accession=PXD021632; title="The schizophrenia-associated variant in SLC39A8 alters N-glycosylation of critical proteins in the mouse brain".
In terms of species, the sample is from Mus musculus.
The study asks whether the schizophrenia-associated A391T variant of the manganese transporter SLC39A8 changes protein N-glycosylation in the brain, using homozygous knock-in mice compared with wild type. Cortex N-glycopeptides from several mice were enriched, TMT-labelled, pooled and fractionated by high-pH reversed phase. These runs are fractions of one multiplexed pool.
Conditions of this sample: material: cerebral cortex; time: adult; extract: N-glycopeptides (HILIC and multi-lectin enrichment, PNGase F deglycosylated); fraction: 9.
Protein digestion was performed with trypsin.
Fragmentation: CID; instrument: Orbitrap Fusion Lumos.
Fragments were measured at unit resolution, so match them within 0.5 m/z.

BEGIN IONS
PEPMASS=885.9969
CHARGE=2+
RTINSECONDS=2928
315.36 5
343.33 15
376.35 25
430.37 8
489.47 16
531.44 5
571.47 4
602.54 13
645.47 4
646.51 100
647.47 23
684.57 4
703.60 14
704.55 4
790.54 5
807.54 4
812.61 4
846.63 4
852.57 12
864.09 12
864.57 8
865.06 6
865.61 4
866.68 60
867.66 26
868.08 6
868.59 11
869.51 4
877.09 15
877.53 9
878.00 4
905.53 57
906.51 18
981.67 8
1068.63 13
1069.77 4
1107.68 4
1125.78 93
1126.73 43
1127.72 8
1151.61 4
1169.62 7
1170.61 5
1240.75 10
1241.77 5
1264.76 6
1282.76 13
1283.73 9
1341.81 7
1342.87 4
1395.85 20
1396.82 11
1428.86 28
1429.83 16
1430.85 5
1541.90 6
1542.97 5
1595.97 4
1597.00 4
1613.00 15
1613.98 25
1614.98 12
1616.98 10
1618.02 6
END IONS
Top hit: [TMT6plex]-ISTDGSN[Deamidated]YTLLK[TMT6plex]
Reliability: 99%
Elemental formula: C73[13C]8H133N15[15N]2O26
Monoisotopic mass: 1769.9817 Da
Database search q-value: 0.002
Protein match: Low-density lipoprotein receptor-related protein 1B (Lrp1b, Q9JI18)
Protein positions: 3028-3039
Species: Mus musculus
Neutral mass: 1769.979 Da
Residues the ladder does not order: G5-S6
Fragment annotation:
646.51: b4
1125.78: y8
866.68: y5
905.53: b7
1126.73: y8 iso1
1428.86: y11
867.66: y5 iso1
376.35: y1
647.47: b4 iso1
1395.85: b11
906.51: b7 iso1
1429.83: y11 iso1
489.47: y2
343.33: b1
877.09: p-H2O(2+)
703.60: y4
602.54: y3
1282.76: b10
1068.63: b8 or y7
1396.82: b11 iso1
1240.75: y9
1283.73: b10 iso1
981.67: y6
430.37: b2
1169.62: b9
1341.81: y10
1264.76: b10-H2O
315.36: a1
790.54: b6
531.44: b3
1241.77: y9 iso1
1170.61: b9 iso1
1107.68: y8-H2O
704.55: y4 iso1
1342.87: y10 iso1
1151.61: b9-H2O